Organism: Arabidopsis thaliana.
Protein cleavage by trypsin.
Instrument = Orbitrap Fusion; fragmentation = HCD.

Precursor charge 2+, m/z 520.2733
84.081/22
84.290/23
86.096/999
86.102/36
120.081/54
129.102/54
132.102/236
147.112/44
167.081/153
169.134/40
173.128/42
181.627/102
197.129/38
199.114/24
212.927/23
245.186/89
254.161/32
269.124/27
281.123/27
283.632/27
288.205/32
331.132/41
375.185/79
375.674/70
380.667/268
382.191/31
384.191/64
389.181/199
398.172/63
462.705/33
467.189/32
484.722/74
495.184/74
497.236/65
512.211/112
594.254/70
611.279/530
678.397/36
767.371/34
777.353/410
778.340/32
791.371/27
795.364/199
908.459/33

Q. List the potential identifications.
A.
  VPGNENPSIL - confident, 99%

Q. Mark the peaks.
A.
86.096 imm L/I
132.102 y1
169.134 a2
197.129 b2
245.186 y2
269.124 int(PGN)
497.236 b5
512.211 int(PGNEN)
594.254 b6-NH3
611.279 b6
767.371 a8
777.353 b8-H2O
778.340 b8-NH3
795.364 b8

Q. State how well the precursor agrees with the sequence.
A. The calculated m/z is 520.2746, so the error is -2.4 ppm.

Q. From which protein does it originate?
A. Clathrin heavy chain 1 (CHC1, Q0WNJ6), residues 216 to 225 (other genes whose proteins hold it: 3).

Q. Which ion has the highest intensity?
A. Assignment for m/z 86.096: imm L/I, i.e. the immonium ion of leucine or isoleucine.

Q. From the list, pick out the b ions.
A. b2, b5, b6 and b8.